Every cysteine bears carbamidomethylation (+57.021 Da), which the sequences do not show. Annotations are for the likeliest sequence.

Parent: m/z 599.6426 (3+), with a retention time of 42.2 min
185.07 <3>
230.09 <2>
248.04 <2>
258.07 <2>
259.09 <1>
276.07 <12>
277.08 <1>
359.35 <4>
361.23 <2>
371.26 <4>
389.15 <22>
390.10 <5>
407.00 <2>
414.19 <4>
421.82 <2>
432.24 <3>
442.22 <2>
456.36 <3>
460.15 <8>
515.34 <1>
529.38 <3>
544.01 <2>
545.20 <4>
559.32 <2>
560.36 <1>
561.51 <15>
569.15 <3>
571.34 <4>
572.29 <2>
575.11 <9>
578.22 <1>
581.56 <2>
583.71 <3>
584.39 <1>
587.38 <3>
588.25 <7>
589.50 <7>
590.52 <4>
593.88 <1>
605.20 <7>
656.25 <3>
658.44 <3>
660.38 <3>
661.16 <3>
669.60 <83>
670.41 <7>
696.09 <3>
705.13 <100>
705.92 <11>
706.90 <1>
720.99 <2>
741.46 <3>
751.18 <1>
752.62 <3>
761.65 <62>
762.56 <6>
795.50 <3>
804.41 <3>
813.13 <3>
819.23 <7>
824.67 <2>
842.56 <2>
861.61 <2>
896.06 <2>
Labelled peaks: 456.36 y7 2+, 561.51 y9 2+, 669.60 y11 2+, 705.13 y12 2+, 389.15 b3, 460.15 b4, 442.22 b4-H2O, 361.23 a3, 276.07 b2 or y2, 761.65 y13 2+ or b13 2+, 390.10 b3 iso1
Candidate: CDLAESPLVPRPWTR 99%
Modified residues: only the fixed ones; Molecular formula: C79H125N23O23S; Precursor error: +1.1 ppm; Bond coverage: 4 of 14; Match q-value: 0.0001; Protein: Trans-sialidase (Tb09.211.4510, Q38D60); Organism: Trypanosoma brucei; Order not fixed by the main ion series: C1-L3, E5-S6, P7-L8, V9-R15

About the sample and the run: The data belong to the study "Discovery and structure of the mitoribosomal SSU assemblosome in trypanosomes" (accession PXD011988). The sample material stems from Trypanosoma brucei brucei TREU927. Experimental condition: strain: TREU927; material: affinity-purified mitoribosomal small subunit assembly intermediate. The digestion used trypsin. MS/MS acquired on LTQ Orbitrap Elite. Fragment tolerance: 0.5 m/z.